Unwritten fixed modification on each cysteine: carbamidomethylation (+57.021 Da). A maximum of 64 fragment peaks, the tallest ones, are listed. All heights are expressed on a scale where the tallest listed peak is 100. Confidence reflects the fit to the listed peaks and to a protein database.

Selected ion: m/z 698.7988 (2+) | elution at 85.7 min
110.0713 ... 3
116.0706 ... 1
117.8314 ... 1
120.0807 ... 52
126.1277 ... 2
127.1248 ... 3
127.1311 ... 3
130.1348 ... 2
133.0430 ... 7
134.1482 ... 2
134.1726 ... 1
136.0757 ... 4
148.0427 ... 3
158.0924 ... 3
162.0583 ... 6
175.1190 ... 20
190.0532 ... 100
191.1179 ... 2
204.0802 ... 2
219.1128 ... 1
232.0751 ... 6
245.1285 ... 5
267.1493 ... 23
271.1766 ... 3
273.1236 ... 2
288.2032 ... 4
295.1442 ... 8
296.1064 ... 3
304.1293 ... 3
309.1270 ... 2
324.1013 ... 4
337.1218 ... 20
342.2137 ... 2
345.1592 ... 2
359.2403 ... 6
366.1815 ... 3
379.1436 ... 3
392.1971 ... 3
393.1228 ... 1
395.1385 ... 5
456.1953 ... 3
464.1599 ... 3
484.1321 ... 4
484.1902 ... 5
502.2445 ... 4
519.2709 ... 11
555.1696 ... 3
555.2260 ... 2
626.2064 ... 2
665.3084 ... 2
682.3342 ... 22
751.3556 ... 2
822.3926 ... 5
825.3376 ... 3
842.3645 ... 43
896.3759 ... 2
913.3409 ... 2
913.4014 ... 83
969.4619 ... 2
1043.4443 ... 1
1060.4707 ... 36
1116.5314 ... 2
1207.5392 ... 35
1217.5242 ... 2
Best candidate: (ac)-M(ox)FFACYCALR [very high]
PTMs: acetylation on the N-terminus and oxidation on M1
Calculated mass: 1395.5774 Da
Precursor mass error: +4.1 ppm
Matched intensity: 91%
Backbone bonds with an ion: 9 of 9
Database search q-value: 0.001
Protein match: Disks large homolog 2 (Dlg2, Q91XM9)
Observed mass: 1395.583 Da
Residues whose order the peaks leave open: none
Interpreted peaks: 175.1190 -> y1, 288.2032 -> y2, 359.2403 -> y3, 519.2709 -> y4, 682.3342 -> y5, 842.3645 -> y6, 913.4014 -> y7, 1060.4707 -> y8, 1207.5392 -> y9, 190.0532 -> b1, 337.1218 -> b2, 484.1902 -> b3, 555.2260 -> b4, 158.0924 -> y1-17, 271.1766 -> y2-17, 342.2137 -> y3-17, 502.2445 -> y4-17, 665.3084 -> y5-17, 825.3376 -> y6-17, 896.3759 -> y7-17, 1043.4443 -> y8-17, 273.1236 -> b2-64, 162.0583 -> a1, 309.1270 -> a2, 456.1953 -> a3, 191.1179 -> int(FA-28), 204.0802 -> int(AC-28), 219.1128 -> int(FA), 232.0751 -> int(AC), 267.1493 -> int(FF-28), 295.1442 -> int(FF), 296.1064 -> int(CY-28), 324.1013 -> int(CY), 345.1592 -> int(CAL), 366.1815 -> int(FFA), 379.1436 -> int(FAC), 395.1385 -> int(ACY), 484.1321 -> int(CYC), 555.1696 -> int(ACYC), 120.0807 -> immonium F, 133.0430 -> immonium C(cam), 136.0757 -> immonium Y

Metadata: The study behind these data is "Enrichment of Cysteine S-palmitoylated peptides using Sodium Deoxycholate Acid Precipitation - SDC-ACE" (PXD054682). The study's record names Acyrthosiphon pisum and Mus musculus. Sample conditions: material: tissue membrane protein fraction (pooled TMT mix of six tissues); tmt channels: kidney, heart, brain, liver, brown adipose tissue, white adipose tissue (2 replicates each), tissue mixture; extract: SDC-ACE enriched de-palmitoylated peptides; method: TMTpro labelling, high pH RP fractionation, Orbitrap Exploris 480, HCD; fraction: high pH fraction 02. The proteins underwent trypsin digestion. Which fragmentation method? HCD.